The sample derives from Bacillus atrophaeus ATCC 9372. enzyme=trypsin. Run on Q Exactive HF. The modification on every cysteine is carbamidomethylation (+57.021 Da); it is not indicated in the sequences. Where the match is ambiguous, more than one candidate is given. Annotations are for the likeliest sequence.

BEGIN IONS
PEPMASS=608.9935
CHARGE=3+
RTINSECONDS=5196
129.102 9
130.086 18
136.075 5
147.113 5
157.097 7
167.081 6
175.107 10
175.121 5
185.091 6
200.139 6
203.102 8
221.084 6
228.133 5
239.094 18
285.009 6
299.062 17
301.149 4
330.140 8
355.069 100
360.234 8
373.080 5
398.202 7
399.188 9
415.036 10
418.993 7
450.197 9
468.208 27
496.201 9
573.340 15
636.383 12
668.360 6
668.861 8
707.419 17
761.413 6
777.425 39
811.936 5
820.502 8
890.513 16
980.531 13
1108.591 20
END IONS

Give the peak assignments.
m/z 175.121: y(1) +R
m/z 360.234: y(3) +GK
m/z 636.383: y(5) +YI
m/z 707.419: y(6) +A
m/z 820.502: y(7) +L
m/z 980.531: y(8) +C
m/z 1108.591: y(10) +GA
m/z 668.360: y(12)++ +NL
m/z 761.413: y(14)++ +SV
m/z 811.936: y(15)++ +T
m/z 203.102: b(2) +TT
m/z 185.091: b(2)-H2O
m/z 175.107: a(2)
m/z 301.149: internal SVN
m/z 136.075: immonium Y
m/z 668.861: y(12)++ 13C

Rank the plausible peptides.
1. TTTSVNLGACLAYIGKR: 0.99

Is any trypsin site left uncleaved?
Number missed: 1, directly after K16.

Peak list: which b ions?
b2.